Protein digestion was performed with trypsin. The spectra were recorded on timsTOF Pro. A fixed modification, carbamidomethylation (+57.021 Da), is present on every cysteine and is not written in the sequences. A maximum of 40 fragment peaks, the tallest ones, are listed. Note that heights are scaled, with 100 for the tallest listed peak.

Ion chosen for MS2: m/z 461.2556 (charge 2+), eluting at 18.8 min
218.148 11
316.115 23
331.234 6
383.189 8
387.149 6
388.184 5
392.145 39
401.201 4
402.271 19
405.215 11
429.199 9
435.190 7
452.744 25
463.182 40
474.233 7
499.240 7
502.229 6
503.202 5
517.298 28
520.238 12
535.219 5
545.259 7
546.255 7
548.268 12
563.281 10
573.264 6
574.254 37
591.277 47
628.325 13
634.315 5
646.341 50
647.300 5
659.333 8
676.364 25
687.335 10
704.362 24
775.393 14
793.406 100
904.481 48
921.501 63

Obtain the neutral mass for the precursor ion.
920.497 Da, obtained as 2 × (m/z − 1.00728).

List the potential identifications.
1. KFEDAIAK - 99%

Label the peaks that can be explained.
793.406 [y7], 921.501 [precursor], 646.341 [y6], 591.277 [b5], 463.182 [internal FEDA], 392.145 [internal FED], 574.254 [b5-NH3], 517.298 [y5], 452.744 [precursor-NH3(2+)], 676.364 [a6], 704.362 [b6], 316.115 [internal EDA], 402.271 [y4], 775.393 [b7], 628.325 [y6-H2O], 520.238 [b4], 218.148 [y2], 405.215 [b3], 563.281 [a5], 687.335 [b6-NH3], 429.199 [internal EDAI], 331.234 [y3], 573.264 [b5-H2O], 502.229 [b4-H2O], 388.184 [b3-NH3]